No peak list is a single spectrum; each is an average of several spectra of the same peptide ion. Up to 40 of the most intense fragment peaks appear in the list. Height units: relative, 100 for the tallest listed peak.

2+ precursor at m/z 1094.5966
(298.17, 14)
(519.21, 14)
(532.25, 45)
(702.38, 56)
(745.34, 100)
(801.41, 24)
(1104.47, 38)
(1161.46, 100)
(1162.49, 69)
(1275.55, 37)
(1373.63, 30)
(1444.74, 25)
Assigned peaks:
745.34	y7
1104.47	y11
1161.46	y12 +G
1373.63	y14 +VL
1444.74	y15 +A
1162.49	y12 iso1
Peptide: VIAAYLLAVLGGNTSPTADDVK - low

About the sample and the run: Biological source: Zea mays. Fragmentation technique: HCD. Fragments were measured at unit resolution, so match them within 0.5 m/z.